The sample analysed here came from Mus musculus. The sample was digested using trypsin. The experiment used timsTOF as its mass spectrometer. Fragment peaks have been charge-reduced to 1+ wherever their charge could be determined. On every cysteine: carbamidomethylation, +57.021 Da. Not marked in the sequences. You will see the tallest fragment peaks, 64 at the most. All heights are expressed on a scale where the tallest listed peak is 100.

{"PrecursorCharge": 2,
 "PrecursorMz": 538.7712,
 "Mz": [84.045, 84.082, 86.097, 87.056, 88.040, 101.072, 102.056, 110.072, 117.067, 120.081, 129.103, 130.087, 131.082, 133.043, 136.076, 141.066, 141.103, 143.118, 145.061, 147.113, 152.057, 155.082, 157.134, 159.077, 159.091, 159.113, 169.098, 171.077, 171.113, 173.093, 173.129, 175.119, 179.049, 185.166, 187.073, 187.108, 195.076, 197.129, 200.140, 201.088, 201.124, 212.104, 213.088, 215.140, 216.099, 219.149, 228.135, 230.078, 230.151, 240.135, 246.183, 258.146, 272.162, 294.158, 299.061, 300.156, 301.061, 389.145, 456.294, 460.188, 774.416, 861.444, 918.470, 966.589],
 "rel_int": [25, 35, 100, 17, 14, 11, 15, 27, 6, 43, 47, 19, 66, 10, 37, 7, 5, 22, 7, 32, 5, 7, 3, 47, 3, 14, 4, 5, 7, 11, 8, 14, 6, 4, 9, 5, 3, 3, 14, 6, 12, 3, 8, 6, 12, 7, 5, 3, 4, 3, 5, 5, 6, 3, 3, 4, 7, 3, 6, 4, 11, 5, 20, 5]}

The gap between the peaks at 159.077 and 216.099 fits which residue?
The observed gap, 57.022, agrees with the residue mass of glycine (G), 57.021.

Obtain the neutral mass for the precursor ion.
1075.528 Da, obtained as 2 × (m/z − 1.00728).

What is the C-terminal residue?
Lysine, symbol K.

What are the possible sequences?
SAGSGGWEVVK (prob. 0.99)

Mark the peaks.
84.045: immonium E-H2O, 84.082: immonium K-NH3, 102.056: immonium E, 129.103: y1-H2O, 130.087: y1-NH3, 131.082: a2, 141.066: b2-H2O, 147.113: y1, 159.077: b2, 159.091: immonium W, 216.099: b3, 246.183: y2, 774.416: y7, 861.444: y8, 918.470: y9

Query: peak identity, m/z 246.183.
At m/z 246.183: y2, corresponding to the last 2 residues (VK), charge 1+.

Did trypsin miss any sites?
Missed sites: 0.